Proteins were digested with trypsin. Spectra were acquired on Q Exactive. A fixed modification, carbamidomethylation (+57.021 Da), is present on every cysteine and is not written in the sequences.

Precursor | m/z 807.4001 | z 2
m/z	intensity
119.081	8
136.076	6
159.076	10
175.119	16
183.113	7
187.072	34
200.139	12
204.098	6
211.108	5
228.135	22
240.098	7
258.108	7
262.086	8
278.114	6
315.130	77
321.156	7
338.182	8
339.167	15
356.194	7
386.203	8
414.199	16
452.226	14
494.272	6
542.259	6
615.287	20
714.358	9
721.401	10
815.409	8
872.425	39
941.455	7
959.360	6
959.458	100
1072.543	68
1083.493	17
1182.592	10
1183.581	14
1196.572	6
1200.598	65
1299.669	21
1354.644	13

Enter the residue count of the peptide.
14 residues in total.

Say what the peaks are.
175.119,y1
338.182,y2
452.226,y3
615.287,y4
714.358,y5
815.409,y6
872.425,y7
959.458,y8
1072.543,y9
1200.598,y10
1299.669,y11
187.072,b2
315.130,b3
414.199,b4
542.259,b5
321.156,y2-NH3
941.455,y8-H2O
1182.592,y10-H2O
1183.581,y10-NH3
159.076,a2
386.203,a4
200.139,QV-CO internal
228.135,QV internal
240.098,EQ-H2O internal
258.108,EQ internal
278.114,YN internal
356.194,QVQ internal
136.076,immonium Y

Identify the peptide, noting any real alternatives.
GEQVQLSGTVYNYR
Estimated probability: 99%

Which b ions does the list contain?
b2, b3, b4 and b5.